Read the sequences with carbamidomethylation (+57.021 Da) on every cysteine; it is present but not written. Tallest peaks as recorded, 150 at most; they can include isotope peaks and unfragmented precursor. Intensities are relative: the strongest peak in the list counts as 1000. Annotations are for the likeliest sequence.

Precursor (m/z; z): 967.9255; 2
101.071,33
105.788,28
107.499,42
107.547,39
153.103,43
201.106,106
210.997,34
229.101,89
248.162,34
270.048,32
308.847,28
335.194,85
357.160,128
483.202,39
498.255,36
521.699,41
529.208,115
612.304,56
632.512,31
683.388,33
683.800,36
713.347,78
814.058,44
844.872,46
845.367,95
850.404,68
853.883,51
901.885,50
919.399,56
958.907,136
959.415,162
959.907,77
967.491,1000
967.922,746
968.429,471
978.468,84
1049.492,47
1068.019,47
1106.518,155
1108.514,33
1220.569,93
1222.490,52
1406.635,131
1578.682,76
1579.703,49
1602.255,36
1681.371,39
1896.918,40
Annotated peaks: 101.071 = immonium Q | 201.106 = a2 | 229.101 = b2 | 248.162 = y2 | 335.194 = y3 | 357.160 = b3 | 498.255 = y4 | 529.208 = b5 | 612.304 = y5 | 713.347 = y6 | 844.872 = y16-H2O 2+ | 845.367 = y16-NH3 2+ | 850.404 = y7 | 853.883 = y16 2+ | 919.399 = y17 2+ | 958.907 = prec-H2O 2+ | 959.415 = prec-H2O 2+ isotope | 967.922 = prec 2+ | 968.429 = prec 2+ isotope | 978.468 = y9 | 1049.492 = y10 | 1106.518 = y11 | 1220.569 = y12 | 1222.490 = b12 | 1406.635 = y13 | 1578.682 = y15
Peptide call: PMQGDWNGAGAHTNYSTK (confidence 0.99)
Modified residues: none
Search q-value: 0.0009
Measured neutral mass: 1933.836 Da

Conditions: The biological material was derived from Marchantia polymorpha. Cleaved with trypsin. Run on Q Exactive Plus, fragmented with HCD.